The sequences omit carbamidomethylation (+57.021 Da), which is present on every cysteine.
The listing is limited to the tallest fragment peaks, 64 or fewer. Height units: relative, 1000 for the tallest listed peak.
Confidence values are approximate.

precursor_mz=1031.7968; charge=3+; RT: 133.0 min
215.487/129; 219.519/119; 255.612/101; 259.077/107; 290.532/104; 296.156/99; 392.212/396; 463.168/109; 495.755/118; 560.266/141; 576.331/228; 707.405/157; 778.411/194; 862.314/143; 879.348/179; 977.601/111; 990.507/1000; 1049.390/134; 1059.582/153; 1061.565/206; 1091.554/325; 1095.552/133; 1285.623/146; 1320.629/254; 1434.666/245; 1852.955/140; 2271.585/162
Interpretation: YNNDDSLGIAFMGNFNNDTPSTEALSSAK
Match confidence: 0.90
Modified residues: none
Intensity explained: 54%
Bonds covered: 7 of 28
Taxon: Sparus aurata
Measured neutral mass: 3092.369 Da
Ions assigned:
mz,ion
392.212,y(4)
576.331,y(6)
990.507,y(10)
495.755,y(10)(2+)
1091.554,y(11)
1320.629,y(13)
1434.666,y(14)
879.348,b(8)
862.314,b(8)-NH3

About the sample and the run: Organism(s): Sparus aurata. Recorded for this sample: material: skin mucus; treatment: hypoxia. Digestion protease: trypsin. Instrument for these spectra: Q Exactive.